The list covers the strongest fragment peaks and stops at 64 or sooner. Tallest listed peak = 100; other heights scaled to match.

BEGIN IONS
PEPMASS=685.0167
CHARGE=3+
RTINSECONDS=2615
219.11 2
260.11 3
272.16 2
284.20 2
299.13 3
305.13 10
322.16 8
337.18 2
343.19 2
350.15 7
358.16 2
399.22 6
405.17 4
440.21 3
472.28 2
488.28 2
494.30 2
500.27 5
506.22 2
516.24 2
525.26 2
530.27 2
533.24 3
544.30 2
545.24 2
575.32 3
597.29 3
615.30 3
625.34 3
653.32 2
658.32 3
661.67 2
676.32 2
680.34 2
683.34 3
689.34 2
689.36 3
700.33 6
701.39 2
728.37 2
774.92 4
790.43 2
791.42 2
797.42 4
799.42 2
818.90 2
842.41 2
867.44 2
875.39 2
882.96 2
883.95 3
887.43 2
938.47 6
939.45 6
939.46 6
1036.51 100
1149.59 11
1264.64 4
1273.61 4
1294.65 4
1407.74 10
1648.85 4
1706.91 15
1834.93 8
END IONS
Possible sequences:
* AFADTGLLDIPPAAHAWMR	99%
Modified residues: none | Precursor mass error: +1.5 ppm | Share of listed intensity explained: 52% | Bond coverage: 10 of 18 | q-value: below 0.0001 | From protein: Threonine synthase (CCNA_03510, A0A0H3CCG0) | Location: 337-355 | Taxon: Caulobacter vibrioides | Observed mass: 2052.028 Da | Residues whose order the peaks leave open: A1-F2, A3-D4, G6-L7, H15-R19
Ion assignments: 1036.51: y9, 1149.59: y10, 1834.93: y17, 399.22: internal-GLLD, 939.46: y8, 700.33: y5, 405.17: b4, 1648.85: y15, 1264.64: y11, 689.36: y12++, 658.32: b7-H2O, 545.24: b6-H2O, 272.16: internal-TGL, 506.22: b5, 842.41: y7, 680.34: y12-H2O++, 676.32: b7, 219.11: b2, 284.20: internal-GLL

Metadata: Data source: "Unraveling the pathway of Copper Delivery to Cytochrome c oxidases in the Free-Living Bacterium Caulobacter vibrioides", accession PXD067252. The biological source of the sample is Caulobacter vibrioides NA1000. Sample details: strain: NA1000; material: whole cells. The digestion used trypsin. MS/MS acquired on timsTOF Pro.